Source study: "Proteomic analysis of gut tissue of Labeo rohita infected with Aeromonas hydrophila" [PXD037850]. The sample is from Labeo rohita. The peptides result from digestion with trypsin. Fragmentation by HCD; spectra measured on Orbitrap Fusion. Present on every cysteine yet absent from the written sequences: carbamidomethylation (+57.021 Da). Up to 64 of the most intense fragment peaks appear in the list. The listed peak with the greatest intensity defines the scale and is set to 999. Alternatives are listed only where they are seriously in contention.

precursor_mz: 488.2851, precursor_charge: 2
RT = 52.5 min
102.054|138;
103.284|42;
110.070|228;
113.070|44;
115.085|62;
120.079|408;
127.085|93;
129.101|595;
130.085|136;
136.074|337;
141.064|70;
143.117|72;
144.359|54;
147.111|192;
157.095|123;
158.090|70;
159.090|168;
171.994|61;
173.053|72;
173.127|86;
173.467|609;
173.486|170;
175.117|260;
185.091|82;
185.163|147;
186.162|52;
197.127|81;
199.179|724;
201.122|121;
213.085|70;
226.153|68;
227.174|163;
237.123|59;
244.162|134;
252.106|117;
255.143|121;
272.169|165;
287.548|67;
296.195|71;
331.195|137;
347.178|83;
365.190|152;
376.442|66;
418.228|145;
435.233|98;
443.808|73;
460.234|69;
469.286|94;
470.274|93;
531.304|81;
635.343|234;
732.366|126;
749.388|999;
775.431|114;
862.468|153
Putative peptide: LINSLYPR, probability 99%
Modifications: none; Mass error: +0.7 ppm; Explained intensity: 38%; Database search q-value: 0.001
Fragment assignments:
102.054|138 <?>;
103.284|42 <?>;
110.070|228 <?>;
113.070|44 <?>;
115.085|62 <?>;
120.079|408 <?>;
127.085|93 <?>;
129.101|595 <?>;
130.085|136 <?>;
136.074|337 <imm Y>;
141.064|70 <?>;
143.117|72 <?>;
144.359|54 <?>;
147.111|192 <?>;
157.095|123 <?>;
158.090|70 <y1-NH3>;
159.090|168 <?>;
171.994|61 <?>;
173.053|72 <?>;
173.127|86 <?>;
173.467|609 <?>;
173.486|170 <?>;
175.117|260 <y1>;
185.091|82 <?>;
185.163|147 <?>;
186.162|52 <?>;
197.127|81 <?>;
199.179|724 <a2>;
201.122|121 <?>;
213.085|70 <?>;
226.153|68 <?>;
227.174|163 <b2>;
237.123|59 <?>;
244.162|134 <?>;
252.106|117 <?>;
255.143|121 <y2-NH3>;
272.169|165 <y2>;
287.548|67 <?>;
296.195|71 <?>;
331.195|137 <?>;
347.178|83 <?>;
365.190|152 <?>;
376.442|66 <?>;
418.228|145 <?>;
435.233|98 <y3>;
443.808|73 <?>;
460.234|69 <?>;
469.286|94 <?>;
470.274|93 <?>;
531.304|81 <?>;
635.343|234 <y5>;
732.366|126 <y6-NH3>;
749.388|999 <y6>;
775.431|114 <?>;
862.468|153 <y7>